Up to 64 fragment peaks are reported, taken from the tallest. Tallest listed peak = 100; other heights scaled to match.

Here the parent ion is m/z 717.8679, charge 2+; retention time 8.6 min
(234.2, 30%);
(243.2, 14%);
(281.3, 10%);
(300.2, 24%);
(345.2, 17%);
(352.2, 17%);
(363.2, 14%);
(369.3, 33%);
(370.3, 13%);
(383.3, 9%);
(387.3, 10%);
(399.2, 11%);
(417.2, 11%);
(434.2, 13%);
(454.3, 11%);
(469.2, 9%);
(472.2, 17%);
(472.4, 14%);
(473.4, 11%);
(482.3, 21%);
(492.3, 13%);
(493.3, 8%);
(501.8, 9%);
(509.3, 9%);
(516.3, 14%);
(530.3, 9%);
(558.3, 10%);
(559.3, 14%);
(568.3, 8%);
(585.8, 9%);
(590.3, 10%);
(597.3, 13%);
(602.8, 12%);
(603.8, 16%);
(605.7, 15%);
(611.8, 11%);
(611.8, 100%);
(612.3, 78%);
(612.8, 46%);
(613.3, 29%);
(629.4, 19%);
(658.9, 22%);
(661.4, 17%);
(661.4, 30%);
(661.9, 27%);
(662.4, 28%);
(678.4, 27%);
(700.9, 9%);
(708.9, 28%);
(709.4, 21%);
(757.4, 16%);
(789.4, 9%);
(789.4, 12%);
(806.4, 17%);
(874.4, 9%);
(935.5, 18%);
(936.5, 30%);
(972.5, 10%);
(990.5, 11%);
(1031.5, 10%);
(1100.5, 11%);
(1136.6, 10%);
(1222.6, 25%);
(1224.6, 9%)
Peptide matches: {"IVSSIEQK(+58.01)EESK": "75%", "other": "25%"}
Neutral mass: 1433.721 Da
Labelled peaks: 234.2 = y2; 300.2 = b3; 345.2 = y3-H2O; 363.2 = y3; 369.3 = b4-H2O; 387.3 = b4; 472.4 = a5; 482.3 = b5-H2O; 492.3 = y4; 568.3 = y9++; 611.8 = y10++; 629.4 = b6; 661.4 = y5-NH3 or y11++; 678.4 = y5; 708.9 = precursor-H2O++; 757.4 = b7; 789.4 = y6-NH3; 806.4 = y6; 935.5 = y7; 1031.5 = y8-NH3; 1222.6 = y10

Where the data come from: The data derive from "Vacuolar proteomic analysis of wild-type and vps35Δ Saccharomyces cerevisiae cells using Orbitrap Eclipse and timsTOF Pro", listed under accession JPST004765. Organism(s): Saccharomyces cerevisiae. Experimental condition: strain: BY4741; material: isolated vacuoles; genotype: vps35 deletion; time: stationary phase. Digestion was done with trypsin. The fragment scans are low resolution (about ±0.5 m/z).